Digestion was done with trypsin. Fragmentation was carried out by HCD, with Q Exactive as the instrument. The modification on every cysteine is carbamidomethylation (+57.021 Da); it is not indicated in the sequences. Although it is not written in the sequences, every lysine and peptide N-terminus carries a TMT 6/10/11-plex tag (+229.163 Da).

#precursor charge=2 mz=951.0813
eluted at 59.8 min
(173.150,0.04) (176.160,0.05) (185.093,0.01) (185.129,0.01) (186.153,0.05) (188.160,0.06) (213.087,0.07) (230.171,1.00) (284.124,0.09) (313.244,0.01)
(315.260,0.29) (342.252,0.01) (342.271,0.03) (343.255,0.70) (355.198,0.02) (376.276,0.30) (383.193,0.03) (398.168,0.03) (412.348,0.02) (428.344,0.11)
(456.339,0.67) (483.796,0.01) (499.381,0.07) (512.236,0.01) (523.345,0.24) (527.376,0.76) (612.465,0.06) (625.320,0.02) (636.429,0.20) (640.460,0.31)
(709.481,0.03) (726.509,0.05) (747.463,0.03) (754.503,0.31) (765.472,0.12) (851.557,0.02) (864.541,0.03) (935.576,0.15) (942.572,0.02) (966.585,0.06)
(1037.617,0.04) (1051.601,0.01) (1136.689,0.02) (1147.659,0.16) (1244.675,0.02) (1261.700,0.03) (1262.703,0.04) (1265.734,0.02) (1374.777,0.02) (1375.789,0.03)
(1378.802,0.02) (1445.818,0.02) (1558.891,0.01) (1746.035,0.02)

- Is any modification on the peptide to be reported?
  Nope.

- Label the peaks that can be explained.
  y1 +K 376.276 | y2 +F 523.345 | y3 +L 636.429 | y4 +E 765.472 | y5 +V 864.541 | y6 +A 935.576 | y8 +PD 1147.659 | y9 +N 1261.700 | y10 +L 1374.777 | y11 +A 1445.818 | b1 +L 343.255 | b2 +L 456.339 | b3 +A 527.376 | b4 +L 640.460 | b5 +N 754.503 | b6 +P 851.557 | b7 +D 966.585 | b8 +A 1037.617 | b9 +V 1136.689 | b10 +E 1265.734 | y4-H2O 747.463 | y9-NH3 1244.675 | a1 315.260 | a2 428.344 | a3 499.381 | a4 612.465 | a5 726.509 | parent-NH3 2+ 942.572 | PD-CO internal 185.093 | LA internal 185.129 | PD internal 213.087 | PDA internal 284.124 | PDAV internal 383.193 | NPDA internal 398.168 | PDAVE internal 512.236 | PDAVEL internal 625.320 | whole tag 230.171 | y9 iso1 1262.703 | y10 iso1 1375.789

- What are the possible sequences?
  {"LLALNPDAVELFK": 0.99}

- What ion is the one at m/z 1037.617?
  m/z 1037.617 corresponds to b8, i.e. the first 8 residues (LLALNPDA), charge 1+.

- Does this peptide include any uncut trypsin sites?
  No missed sites.